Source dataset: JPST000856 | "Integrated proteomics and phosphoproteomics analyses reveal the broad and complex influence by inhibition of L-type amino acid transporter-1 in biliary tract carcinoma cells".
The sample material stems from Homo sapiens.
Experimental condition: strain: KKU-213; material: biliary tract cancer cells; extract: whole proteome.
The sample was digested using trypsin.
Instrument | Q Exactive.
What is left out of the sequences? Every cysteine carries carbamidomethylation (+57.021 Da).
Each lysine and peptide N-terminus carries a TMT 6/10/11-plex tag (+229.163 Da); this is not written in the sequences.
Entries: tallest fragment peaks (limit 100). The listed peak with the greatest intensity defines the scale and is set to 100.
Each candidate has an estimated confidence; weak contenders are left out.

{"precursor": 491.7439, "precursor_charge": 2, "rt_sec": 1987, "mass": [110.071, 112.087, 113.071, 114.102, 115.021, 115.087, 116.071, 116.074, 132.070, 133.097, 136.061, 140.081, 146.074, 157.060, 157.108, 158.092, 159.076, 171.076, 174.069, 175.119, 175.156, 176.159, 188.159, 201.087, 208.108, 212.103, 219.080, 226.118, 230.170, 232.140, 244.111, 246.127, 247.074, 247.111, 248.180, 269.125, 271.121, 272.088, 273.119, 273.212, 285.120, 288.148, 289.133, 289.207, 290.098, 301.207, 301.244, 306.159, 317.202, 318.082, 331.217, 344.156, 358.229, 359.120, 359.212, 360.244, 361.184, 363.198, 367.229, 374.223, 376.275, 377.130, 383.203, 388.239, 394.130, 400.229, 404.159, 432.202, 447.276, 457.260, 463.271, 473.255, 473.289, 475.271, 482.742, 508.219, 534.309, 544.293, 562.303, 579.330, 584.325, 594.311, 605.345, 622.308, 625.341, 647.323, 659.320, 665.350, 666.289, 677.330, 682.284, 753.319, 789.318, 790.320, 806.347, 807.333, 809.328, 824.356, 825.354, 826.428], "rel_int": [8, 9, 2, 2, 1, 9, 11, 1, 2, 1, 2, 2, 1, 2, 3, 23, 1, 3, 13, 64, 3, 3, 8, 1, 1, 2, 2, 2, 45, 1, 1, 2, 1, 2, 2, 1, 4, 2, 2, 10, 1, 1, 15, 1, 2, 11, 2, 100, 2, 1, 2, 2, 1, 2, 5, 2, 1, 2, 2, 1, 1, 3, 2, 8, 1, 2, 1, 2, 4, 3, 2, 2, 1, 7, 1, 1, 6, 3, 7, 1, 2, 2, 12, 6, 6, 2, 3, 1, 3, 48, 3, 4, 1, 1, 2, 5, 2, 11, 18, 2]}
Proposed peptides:
- ASSSDMR (prob. 0.99)
PTMs: only the fixed ones | Precursor error: -2.0 ppm | Matched intensity: 64% | Backbone bonds with an ion: 6 of 6 | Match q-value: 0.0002 | From protein: Utrophin (UTRN, P46939) | Organism: Homo sapiens | Observed mass: 981.473 Da | Residues whose order the peaks leave open: none
Matched peaks: 175.119 = y(1) +R; 306.159 = y(2) +M; 508.219 = y(4) +SD; 682.284 = y(6) +SS; 301.207 = b(1) +A; 388.239 = b(2) +S; 475.271 = b(3) +S; 562.303 = b(4) +S; 677.330 = b(5) +D; 157.108 = y(1)-H2O; 158.092 = y(1)-NH3; 288.148 = y(2)-H2O; 289.133 = y(2)-NH3; 404.159 = y(3)-NH3; 457.260 = b(3)-H2O; 544.293 = b(4)-H2O; 659.320 = b(5)-H2O; 273.212 = a(1); 360.244 = a(2); 447.276 = a(3); 534.309 = a(4); 482.742 = prec-H2O²⁺; 219.080 = int. DM-CO; 247.074 = int. DM; 272.088 = int. SSD-H2O; 290.098 = int. SSD; 377.130 = int. SSSD; 112.087 = immonium R-NH3; 230.170 = cleaved tag